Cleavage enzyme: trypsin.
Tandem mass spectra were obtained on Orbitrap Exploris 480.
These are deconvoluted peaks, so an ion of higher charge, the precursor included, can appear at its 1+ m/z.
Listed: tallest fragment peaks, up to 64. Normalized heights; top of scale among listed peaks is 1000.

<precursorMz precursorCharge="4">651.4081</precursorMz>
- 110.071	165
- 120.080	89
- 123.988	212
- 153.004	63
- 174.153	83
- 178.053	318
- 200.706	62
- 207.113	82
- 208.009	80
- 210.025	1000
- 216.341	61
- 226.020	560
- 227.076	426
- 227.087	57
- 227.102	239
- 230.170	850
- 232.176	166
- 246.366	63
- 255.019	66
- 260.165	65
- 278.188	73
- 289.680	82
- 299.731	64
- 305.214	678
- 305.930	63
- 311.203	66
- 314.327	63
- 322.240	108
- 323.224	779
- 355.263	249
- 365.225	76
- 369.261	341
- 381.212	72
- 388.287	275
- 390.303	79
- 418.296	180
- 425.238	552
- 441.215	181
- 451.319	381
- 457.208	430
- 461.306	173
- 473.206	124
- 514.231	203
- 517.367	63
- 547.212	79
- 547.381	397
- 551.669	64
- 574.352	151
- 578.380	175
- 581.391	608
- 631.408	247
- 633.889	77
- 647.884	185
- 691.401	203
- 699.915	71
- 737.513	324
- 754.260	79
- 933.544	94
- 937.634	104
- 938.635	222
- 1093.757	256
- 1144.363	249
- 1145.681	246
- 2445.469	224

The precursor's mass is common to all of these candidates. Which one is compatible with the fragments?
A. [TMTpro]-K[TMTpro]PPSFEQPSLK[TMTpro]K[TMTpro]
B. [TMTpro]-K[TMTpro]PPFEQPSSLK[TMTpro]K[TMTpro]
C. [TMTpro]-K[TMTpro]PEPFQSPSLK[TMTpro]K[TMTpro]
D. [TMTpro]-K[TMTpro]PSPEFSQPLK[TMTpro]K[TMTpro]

Choose D, [TMTpro]-K[TMTpro]PSPEFSQPLK[TMTpro]K[TMTpro].

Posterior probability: 99%
Assigned peaks:
451.32 y(1)
1093.76 y(4)
547.38 y(4) 2+
933.54 y(11) 2+
737.51 b(1)
369.26 b(1) 2+
461.31 b(3) 2+
574.35 b(5) 2+
647.88 b(6) 2+
691.40 b(7) 2+
120.08 Imm-F
305.21 cleaved tag